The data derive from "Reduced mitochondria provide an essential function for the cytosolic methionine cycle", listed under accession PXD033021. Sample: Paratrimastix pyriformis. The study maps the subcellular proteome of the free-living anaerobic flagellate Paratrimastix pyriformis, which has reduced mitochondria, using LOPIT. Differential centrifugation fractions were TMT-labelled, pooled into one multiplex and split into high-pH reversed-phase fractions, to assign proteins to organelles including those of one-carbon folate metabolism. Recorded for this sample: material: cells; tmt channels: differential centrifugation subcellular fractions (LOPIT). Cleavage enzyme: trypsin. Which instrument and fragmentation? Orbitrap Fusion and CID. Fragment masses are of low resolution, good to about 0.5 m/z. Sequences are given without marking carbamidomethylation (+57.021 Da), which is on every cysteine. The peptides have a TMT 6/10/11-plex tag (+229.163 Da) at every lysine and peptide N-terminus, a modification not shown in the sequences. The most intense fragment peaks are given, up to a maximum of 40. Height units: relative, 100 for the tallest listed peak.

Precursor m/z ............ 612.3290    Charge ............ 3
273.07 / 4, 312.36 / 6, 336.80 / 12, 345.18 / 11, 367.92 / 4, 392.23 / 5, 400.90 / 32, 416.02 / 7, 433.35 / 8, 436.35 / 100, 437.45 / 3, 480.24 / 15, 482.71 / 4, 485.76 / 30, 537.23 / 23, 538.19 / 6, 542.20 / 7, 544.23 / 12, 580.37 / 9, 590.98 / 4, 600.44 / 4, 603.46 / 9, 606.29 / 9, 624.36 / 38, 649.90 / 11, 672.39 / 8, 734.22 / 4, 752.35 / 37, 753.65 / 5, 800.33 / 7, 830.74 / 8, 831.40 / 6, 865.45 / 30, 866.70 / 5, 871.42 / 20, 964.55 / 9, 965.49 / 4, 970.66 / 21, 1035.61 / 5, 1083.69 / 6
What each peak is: 436.35: b6++; 624.36: y6; 752.35: y7; 400.90: b5++; 865.45: y8; 485.76: b7++; 537.23: y5; 970.66: b7; 871.42: b6; 480.24: y4; 336.80: b4++; 544.23: b3; 649.90: b10++; 345.18: b1; 964.55: y9; 433.35: y8++; 672.39: b4; 800.33: b5; 542.20: b8++; 538.19: y5 iso1; 831.40: b14++; 1083.69: b8; 1035.61: y10; 482.71: y9++; 965.49: y9 iso1
Possible identities:
1. DAQQQAVLQSGPAHR [very strong, 99%]
Elemental formula: C74[13C]4H128N25[15N]O25
Calculated monoisotopic mass: 1833.9648 Da
Error: +0.2 ppm
Intensity explained: 84%
Bonds covered: 11 of 14
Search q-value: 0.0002
From protein: Membrane-associated apoptosis protein (PAPYR_1946, A0ABQ8UUG7)
Position in protein: 347-361
Precursor neutral mass: 1833.965 Da
Order not shown by the fragments: A2-Q3, P12-H14